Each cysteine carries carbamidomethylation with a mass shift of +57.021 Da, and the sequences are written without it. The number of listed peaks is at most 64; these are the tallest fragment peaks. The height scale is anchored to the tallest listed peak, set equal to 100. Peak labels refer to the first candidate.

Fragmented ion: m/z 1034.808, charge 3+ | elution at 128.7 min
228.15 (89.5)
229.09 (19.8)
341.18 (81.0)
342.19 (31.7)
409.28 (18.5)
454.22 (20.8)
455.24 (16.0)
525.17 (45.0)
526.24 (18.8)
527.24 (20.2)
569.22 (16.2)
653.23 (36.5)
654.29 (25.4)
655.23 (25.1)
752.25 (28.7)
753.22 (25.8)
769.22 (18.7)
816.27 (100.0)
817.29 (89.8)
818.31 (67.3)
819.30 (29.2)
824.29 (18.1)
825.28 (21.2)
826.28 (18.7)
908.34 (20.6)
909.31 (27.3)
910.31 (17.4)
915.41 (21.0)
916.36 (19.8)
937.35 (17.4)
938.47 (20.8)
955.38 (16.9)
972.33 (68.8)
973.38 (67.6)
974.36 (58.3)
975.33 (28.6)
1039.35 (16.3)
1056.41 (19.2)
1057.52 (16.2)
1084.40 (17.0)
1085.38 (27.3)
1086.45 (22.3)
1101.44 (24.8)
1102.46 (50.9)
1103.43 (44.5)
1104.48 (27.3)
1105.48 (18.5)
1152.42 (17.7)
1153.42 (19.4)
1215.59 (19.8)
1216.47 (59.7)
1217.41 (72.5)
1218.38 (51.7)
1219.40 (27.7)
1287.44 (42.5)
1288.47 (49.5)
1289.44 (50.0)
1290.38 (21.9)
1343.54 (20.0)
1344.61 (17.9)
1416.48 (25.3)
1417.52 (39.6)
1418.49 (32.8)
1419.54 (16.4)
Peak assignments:
m/z 525.17: y4
m/z 653.23: y5
m/z 816.27: y6
m/z 915.41: y7
m/z 972.33: y8
m/z 1101.44: y9
m/z 1216.47: y10
m/z 1287.44: y11
m/z 1416.48: y12
m/z 228.15: b2
m/z 341.18: b3
m/z 454.22: b4
m/z 569.22: b5
m/z 1102.46: b10
m/z 1215.59: b11
m/z 1343.54: b12
m/z 908.34: b16++
m/z 1289.44: b23++
m/z 824.29: b8-H2O
m/z 825.28: b8-NH3
m/z 938.47: b9-NH3
m/z 955.38: b9 or y8-NH3
m/z 1084.40: y9-NH3 or b10-H2O
m/z 1085.38: b10-NH3 or b20-H2O++
m/z 526.24: y4 isotope
m/z 1103.43: b10 isotope
m/z 1344.61: b12 isotope
Suggested sequence: LNLLDDGTLM(ox)IQNTQEADEGVYQCM(ox)AK (very strong)
Calculated mass: 3101.3992 Da
Matched intensity: 47%
Observed mass: 3101.402 Da

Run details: Sample from Mus musculus. Protein digestion was performed with trypsin. The fragmentation method was HCD, and the measurements were made on Orbitrap Fusion Lumos. Expect fragment mass errors of up to 0.5 m/z.